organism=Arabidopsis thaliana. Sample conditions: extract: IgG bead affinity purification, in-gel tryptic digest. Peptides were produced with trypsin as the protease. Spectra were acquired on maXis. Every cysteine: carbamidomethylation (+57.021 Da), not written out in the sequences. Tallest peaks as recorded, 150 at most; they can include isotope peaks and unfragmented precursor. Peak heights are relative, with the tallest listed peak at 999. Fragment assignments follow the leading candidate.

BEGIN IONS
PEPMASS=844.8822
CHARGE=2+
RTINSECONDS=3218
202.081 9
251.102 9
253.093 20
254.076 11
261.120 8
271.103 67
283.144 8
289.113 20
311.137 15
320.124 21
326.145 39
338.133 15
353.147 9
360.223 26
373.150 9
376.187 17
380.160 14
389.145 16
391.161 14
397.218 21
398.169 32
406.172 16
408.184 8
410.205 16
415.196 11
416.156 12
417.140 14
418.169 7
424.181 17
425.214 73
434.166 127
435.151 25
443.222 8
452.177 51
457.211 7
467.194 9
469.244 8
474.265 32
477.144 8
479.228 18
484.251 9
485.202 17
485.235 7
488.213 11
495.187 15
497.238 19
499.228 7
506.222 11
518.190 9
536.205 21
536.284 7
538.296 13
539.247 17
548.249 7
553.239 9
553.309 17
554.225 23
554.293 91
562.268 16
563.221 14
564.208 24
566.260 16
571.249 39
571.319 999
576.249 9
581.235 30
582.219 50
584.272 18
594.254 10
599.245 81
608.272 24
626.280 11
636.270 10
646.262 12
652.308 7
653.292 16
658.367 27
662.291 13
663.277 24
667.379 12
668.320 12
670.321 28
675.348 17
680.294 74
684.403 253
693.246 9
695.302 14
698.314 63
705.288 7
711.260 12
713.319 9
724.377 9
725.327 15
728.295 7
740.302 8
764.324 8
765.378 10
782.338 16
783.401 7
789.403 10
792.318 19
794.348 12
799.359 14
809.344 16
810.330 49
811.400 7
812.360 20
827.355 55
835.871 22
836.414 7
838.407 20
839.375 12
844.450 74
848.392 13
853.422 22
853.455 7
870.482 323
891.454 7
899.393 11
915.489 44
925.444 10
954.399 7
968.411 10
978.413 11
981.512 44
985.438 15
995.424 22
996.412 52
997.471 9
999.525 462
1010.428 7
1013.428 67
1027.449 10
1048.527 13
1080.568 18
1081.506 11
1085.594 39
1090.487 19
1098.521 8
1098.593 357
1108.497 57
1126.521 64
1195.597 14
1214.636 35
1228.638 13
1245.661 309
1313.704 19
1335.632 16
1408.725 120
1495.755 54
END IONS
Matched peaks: y_5 658.367, y_6 789.403, y_9 1048.527, y_10 1195.597, b_4-NH3 477.144, b_6-NH3 711.260, prec-H2O++ 835.871
Proposed sequence: QSMM[Oxidation]FSATMPSWIR
Probability correct: 0.50
Could also be: QSM[Oxidation]MFSATMPSWIR - 0.05
The doubt is over which residue is modified.